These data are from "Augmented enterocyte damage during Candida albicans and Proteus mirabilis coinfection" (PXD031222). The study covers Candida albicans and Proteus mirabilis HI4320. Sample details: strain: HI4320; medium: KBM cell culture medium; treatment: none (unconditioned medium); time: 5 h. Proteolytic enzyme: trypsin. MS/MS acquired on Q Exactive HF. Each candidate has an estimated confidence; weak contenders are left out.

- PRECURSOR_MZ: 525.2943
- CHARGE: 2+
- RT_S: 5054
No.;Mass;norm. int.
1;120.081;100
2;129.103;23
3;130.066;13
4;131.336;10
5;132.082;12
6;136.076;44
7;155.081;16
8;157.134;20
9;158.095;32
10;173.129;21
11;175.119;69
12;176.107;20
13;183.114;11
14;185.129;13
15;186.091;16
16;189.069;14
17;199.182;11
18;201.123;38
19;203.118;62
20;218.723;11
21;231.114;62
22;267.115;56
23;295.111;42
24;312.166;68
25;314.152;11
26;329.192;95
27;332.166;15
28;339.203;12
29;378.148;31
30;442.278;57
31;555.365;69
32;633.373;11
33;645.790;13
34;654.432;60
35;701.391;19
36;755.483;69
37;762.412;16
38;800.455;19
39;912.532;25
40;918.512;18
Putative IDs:
#1 M(ox)FTVIIPGR	near certain
Calculated mass: 1048.5739 Da
Error: +0.1 ppm
Cleavages seen: 6 of 8
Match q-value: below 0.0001
Source protein: 3-deoxy-manno-octulosonate cytidylyltransferase (kdsB, B4ET34)
Protein positions: 1-9
Annotated peaks:
175.119,y1
329.192,y3
442.278,y4
555.365,y5
654.432,y6
755.483,y7
295.111,b2
158.095,y1-NH3
312.166,y3-NH3
231.114,b2-CH4SO
378.148,b3-H2O
267.115,a2
155.081,int(PG)
173.129,int(TV-CO)
183.114,int(TV-H2O)
201.123,int(TV)
120.081,imm. F